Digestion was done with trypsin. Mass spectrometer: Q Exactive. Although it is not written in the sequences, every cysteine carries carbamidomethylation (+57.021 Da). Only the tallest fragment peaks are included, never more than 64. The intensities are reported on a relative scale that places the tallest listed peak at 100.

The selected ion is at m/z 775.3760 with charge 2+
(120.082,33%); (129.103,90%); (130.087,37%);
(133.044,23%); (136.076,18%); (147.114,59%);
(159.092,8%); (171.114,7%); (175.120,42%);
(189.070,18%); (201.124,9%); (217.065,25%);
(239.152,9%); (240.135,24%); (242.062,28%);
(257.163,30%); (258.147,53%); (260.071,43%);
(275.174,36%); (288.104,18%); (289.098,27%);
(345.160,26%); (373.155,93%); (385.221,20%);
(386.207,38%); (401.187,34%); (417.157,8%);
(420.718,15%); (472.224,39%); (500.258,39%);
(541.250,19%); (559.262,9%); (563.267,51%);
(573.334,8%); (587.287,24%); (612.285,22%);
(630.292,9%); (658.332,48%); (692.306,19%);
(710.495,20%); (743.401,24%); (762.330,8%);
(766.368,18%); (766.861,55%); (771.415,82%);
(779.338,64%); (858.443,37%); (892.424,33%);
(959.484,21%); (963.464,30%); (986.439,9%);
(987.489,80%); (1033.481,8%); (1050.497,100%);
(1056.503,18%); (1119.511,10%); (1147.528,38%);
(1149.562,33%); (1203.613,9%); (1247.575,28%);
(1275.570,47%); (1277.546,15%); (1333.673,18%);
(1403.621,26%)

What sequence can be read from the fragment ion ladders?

The precursor has m/z 775.3760 and charge 2+, which gives a neutral mass of 1548.737 Da.

With water plus a proton (19.018) as the starting point, the y ladder from the C-terminus reads:
y1 147.114: +128.096 = K
y2 275.174: +128.060 = Q
y4 563.267: +288.093 = maybe C(+57.02) + Q; order not shown
y5 692.306: +129.039 = E
y6 779.338: +87.032 = S
y7 892.424: +113.086 = L/I
y8 963.464: +71.040 = A
y9 1050.497: +87.033 = S
y10 1149.562: +99.065 = V
y12 1333.673: +184.111 = maybe A + L/I; order not shown
MH+ exceeds the last y ion by 216.07, corresponding to maybe D + T, or E + S; order not shown

b series (read from the N-terminus; start 1.007, a proton):
b2 217.065: +216.058 = maybe D + T, or E + S; order not shown
b3 288.104: +71.039 = A
b4 401.187: +113.083 = L/I
b5 500.258: +99.071 = V
b6 587.287: +87.029 = S
b7 658.332: +71.045 = A
b8 771.415: +113.083 = L/I
b9 858.443: +87.028 = S
b10 987.489: +129.046 = E
b11 1147.528: +160.039 = C(+57.02)
b12 1275.570: +128.042 = Q
b13 1403.621: +128.051 = Q
Delta (MH+ - H2O - last b): 128.11 = K

That gives [216.058 Da]ALVSALSECQQK; these steps do not settle the rest. L is written for L/I.

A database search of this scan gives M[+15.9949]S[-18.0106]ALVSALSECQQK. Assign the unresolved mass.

M[+15.9949]S[-18.0106] weighs 216.057, for the gap of 216.058.
The whole peptide comes to 1548.728 Da, against 1548.737 measured.

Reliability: 0.90
Assigned peaks:
mz,ion
129.103,y1-H2O
130.087,y1-NH3
133.044,immonium C(cam)
147.114,y1
189.070,a2
201.124,internal LS
217.065,b2
257.163,y2-H2O
258.147,y2-NH3
275.174,y2
288.104,b3
289.098,internal CQ
385.221,y3-H2O
386.207,y3-NH3
401.187,b4
417.157,internal CQQ
500.258,b5
563.267,y4
587.287,b6
658.332,b7
692.306,y5
766.368,parent-H2O^2+
766.861,parent-NH3^2+
771.415,b8
779.338,y6
858.443,b9
892.424,y7
963.464,y8
987.489,b10
1033.481,y9-NH3
1050.497,y9
1147.528,b11
1149.562,y10
1275.570,b12
1333.673,y12
1403.621,b13